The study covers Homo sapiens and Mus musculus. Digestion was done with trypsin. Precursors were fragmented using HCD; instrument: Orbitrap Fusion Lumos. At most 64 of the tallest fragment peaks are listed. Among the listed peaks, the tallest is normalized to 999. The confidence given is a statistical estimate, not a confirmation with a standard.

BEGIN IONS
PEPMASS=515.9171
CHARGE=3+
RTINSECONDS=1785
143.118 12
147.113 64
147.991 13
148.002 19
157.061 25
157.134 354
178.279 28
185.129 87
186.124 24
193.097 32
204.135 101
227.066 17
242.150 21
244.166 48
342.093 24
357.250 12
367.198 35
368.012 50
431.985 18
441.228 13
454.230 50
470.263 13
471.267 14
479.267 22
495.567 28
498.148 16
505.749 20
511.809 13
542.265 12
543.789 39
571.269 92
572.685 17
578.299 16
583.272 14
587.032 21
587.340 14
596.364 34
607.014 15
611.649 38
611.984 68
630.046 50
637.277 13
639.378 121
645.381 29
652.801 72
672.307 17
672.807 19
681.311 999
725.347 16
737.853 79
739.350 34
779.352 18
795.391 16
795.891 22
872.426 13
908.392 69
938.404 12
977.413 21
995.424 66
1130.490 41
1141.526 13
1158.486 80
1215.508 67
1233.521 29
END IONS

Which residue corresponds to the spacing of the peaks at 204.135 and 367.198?
The gap amounts to 163.063; the matching residue is tyrosine (Y) at residue mass 163.063.

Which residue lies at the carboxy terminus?
Lysine (K)

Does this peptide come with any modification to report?
Negative.

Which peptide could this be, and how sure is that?
* ALGYMERAAESYGK (99%)

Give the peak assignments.
* 147.113 = y1
* 157.134 = a2
* 185.129 = b2
* 186.124 = y2-H2O
* 204.135 = y2
* 242.150 = b3
* 367.198 = y3
* 441.228 = y8(2+)
* 454.230 = y4
* 505.749 = y9(2+)
* 571.269 = y10(2+)
* 583.272 = y5
* 637.277 = y6-NH3
* 652.801 = y11(2+)
* 672.307 = y12-H2O(2+)
* 672.807 = y12-H2O(2+)+i
* 681.311 = y12(2+)
* 725.347 = y7
* 737.853 = y13(2+)
* 1141.526 = y10

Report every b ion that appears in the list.
b2 and b3.

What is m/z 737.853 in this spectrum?
Peak at m/z 737.853, assigned y13(2+): the last 13 residues (LGYMERAAESYGK), charge 2+.

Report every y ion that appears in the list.
y1, y2, y3, y4, y5, y7, y8, y9, y10, y11, y12 and y13.